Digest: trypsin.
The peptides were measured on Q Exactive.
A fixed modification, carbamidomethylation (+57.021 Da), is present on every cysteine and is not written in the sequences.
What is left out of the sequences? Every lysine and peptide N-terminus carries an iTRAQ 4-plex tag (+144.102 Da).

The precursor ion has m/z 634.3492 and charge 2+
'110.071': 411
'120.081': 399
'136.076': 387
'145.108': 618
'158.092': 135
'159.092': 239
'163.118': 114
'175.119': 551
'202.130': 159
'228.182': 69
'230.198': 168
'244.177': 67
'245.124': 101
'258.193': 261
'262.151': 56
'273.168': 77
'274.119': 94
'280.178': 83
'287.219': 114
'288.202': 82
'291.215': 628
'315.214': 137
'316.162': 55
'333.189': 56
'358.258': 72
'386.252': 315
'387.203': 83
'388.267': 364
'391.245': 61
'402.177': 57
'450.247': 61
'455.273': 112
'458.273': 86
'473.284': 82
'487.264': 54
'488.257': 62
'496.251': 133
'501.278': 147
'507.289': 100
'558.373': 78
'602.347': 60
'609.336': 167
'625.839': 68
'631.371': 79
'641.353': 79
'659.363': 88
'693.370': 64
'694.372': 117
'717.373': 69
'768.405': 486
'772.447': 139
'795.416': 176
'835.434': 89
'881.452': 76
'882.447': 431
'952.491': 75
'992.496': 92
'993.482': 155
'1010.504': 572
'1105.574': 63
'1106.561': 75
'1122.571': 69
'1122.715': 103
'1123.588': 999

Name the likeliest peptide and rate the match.
* LQSWLYASR: 99%

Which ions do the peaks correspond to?
175.119 y1
262.151 y2
333.189 y3
496.251 y4
609.336 y5
795.416 y6
882.447 y7
1010.504 y8
258.193 b1
386.252 b2
473.284 b3
659.363 b4
772.447 b5
158.092 y1-NH3
245.124 y2-NH3
316.162 y3-NH3
992.496 y8-H2O
993.482 y8-NH3
455.273 b3-H2O
641.353 b4-H2O
230.198 a1
358.258 a2
631.371 a4
625.839 prec-NH3(2+)
274.119 int SW
387.203 int SWL
402.177 int QSW
136.076 imm Y
159.092 imm W
145.108 cleaved tag

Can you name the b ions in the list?
b1, b2, b3, b4 and b5.

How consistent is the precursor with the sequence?
Calculation gives m/z 634.3494, hence an error of -0.3 ppm.

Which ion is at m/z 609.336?
The identity of the m/z 609.336 peak is y5: the last 5 residues (LYASR), charge 1+.

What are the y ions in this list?
y1, y2, y3, y4, y5, y6, y7 and y8.